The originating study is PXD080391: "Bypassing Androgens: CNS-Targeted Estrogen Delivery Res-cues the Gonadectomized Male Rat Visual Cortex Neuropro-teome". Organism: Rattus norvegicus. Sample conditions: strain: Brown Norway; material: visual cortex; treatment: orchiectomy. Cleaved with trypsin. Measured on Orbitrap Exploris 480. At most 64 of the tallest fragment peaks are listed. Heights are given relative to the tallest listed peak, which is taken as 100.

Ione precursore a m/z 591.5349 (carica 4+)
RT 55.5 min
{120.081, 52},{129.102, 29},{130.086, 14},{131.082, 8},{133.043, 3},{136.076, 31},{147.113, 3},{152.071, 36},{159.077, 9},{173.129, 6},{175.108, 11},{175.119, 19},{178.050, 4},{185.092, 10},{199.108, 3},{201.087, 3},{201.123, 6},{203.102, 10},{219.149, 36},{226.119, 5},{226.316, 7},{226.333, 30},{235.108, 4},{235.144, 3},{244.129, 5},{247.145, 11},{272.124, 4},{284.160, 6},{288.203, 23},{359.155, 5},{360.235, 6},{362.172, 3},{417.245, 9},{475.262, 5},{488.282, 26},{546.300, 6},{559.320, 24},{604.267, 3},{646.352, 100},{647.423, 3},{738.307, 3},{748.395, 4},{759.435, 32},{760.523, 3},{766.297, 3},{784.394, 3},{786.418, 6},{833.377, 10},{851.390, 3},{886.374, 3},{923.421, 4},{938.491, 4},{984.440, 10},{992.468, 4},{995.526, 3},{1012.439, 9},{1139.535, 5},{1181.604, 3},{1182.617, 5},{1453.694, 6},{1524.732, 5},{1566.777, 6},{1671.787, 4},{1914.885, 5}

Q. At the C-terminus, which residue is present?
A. Lysine, i.e. K.

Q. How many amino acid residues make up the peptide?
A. A total of 21 residues.

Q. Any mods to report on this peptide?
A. Modified: yes (carbamidomethylation on C6).

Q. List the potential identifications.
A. TTVFSC[+57.0215]TLGEKFDETTADGRK (prob. 0.99)

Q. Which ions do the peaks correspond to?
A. y1 = 147.113, y3 = 360.235, y4 = 475.262, y5 = 546.300, y7 = 748.395, y9 = 992.468, y10 = 1139.535, y13 = 1453.694, y14 = 1566.777, y17 = 1914.885, b2 = 203.102, y1-H2O = 129.102, y1-NH3 = 130.086, b2-H2O = 185.092, b3-H2O = 284.160, a2 = 175.108, imm F = 120.081, imm C(cam) = 133.043